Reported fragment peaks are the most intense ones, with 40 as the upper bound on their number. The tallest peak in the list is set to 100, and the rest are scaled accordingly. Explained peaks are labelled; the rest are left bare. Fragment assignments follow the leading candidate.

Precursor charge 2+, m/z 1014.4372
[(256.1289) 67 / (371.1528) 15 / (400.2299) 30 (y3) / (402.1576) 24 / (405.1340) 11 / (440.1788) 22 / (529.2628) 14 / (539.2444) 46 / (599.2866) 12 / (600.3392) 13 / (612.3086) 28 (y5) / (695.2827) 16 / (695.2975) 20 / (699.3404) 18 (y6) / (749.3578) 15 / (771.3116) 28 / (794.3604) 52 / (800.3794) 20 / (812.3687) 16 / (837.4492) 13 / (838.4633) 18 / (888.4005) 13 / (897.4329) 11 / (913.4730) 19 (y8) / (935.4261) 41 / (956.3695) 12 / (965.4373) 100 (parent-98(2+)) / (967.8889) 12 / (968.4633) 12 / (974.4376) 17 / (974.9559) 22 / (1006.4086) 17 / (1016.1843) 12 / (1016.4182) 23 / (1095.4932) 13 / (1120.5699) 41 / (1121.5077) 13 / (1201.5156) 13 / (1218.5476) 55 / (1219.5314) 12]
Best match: KMGS(ph)C(cam)DGEGLLTSPDQPR (confidence 0.90)
Theoretical neutral mass: 2026.8489 Da
Precursor mass error: +5.4 ppm
Matched intensity: 20%
Cleavages seen: 4 of 17
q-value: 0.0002
Taxon: Homo sapiens
Neutral mass: 2026.860 Da
Order taken from the database: K1-L10, L11-T12, P14-D15, Q16-R18

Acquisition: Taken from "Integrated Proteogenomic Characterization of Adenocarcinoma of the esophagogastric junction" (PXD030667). Sampled organism(s): Homo sapiens. Digestion enzyme: trypsin. Measurements were performed with autoflex as the instrument.